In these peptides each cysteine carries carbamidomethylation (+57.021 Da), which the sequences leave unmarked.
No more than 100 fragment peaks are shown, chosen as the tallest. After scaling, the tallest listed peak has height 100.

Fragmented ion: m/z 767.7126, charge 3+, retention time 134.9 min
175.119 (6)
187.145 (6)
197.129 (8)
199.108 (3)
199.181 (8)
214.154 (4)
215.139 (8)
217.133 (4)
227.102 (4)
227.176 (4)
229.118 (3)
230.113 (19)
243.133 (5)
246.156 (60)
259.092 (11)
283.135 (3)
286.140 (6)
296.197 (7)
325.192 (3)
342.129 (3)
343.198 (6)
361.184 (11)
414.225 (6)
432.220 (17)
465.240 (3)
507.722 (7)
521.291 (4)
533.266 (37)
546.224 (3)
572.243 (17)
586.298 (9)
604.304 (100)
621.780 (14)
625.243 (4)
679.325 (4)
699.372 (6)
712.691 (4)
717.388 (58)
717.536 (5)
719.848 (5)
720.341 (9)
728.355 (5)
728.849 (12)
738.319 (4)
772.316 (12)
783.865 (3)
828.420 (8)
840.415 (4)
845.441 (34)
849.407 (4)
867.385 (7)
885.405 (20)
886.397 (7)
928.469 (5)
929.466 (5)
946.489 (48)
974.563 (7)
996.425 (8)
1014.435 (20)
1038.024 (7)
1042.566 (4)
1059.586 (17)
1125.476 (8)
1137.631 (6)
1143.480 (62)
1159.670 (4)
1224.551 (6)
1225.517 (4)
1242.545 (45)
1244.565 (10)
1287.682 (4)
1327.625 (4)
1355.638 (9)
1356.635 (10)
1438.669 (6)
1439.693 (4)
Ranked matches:
1) FPEDGPELEEVLTQLATADAR | highly likely, 95%
2) PFEDGPELEEVLTQLATADAR | less likely, 5%
These differ by one swap of neighbours.
Chemical formula: C100H157N25O37
Precursor mass error: -0.5 ppm
Matched intensity: 80%
Bonds covered: 15 of 20
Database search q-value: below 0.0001
Observed mass: 2300.116 Da
What each peak is (first sequence): 604.304 is y6, 1143.480 is b10, 246.156 is y2, 717.388 is y7, 946.489 is y9, 1242.545 is b11, 533.266 is y5, 845.441 is y8, 885.405 is b8, 1014.435 is b9, 230.113 is internal TQ, 432.220 is y4, 1059.586 is y10, 772.316 is b7, 259.092 is internal EE, 361.184 is y3, 1356.635 is b12 isotope, 1355.638 is b12, 586.298 is y6-18, 215.139 is internal LT, 996.425 is b9-18, 1125.476 is b10-18, 828.420 is y8-17, 197.129 is internal LT-18, 867.385 is b8-18, 699.372 is y7-18, 187.145 is internal LT-28, 1224.551 is b11-18, 175.119 is y1, 1438.669 is b13-18, 343.198 is internal LTQ, 414.225 is y8-18^2, 243.133 is internal EL, 929.466 is y9-17, 928.469 is y9-18, 227.102 is internal PE, 521.291 is y10-18^2, 1287.682 is y12, 625.243 is internal PEDGPE, 217.133 is a2, 1042.566 is y10-17, 229.118 is internal EV, 465.240 is y9-17^2, 342.129 is internal PED, 199.108 is internal PE-28, 546.224 is b5

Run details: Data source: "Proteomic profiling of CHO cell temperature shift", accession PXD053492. The sample analysed here came from Cricetulus griseus. Sample conditions: strain: CHO-K1 (monoclonal antibody producing); material: cells; medium: SFM-II; treatment: 37 °C (no shift). Cleavage enzyme: trypsin. Instrument: Orbitrap Eclipse (fragmentation by HCD).